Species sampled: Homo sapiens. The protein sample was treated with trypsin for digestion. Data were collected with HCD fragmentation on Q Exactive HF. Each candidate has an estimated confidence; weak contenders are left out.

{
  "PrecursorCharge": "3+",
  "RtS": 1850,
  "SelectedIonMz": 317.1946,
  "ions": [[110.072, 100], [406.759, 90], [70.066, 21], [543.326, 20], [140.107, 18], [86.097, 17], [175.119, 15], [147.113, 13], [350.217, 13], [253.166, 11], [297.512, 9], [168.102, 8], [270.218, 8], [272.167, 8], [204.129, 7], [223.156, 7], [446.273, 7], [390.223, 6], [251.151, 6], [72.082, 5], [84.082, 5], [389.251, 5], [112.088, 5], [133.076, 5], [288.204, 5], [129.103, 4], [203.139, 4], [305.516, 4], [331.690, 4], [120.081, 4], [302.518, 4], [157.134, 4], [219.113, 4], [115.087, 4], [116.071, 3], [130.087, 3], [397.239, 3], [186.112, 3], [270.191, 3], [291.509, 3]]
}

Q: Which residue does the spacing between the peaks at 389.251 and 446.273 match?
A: Here the gap is 57.022, a match for glycine (G) with its residue mass of 57.021.

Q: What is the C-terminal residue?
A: That is arginine (R).

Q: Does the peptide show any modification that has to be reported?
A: No, nothing to report.

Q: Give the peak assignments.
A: y1 175.119, y2 288.204, y3 389.251, y4 446.273, y5 543.326, y5^2+ 272.167, y6^2+ 350.217, y7^2+ 406.759, b2 251.151, b3^2+ 204.129, b6^2+ 331.690, y2-H2O 270.191, b3-NH3 390.223, a2 223.156, immonium P 70.066, immonium L/I 86.097, immonium H 110.072, immonium R-NH3 112.088

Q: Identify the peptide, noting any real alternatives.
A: HLRPGTLR [99%]

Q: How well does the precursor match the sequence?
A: theoretical_mz=317.1945; error=+0.3 ppm.

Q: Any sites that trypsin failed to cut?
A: It has none.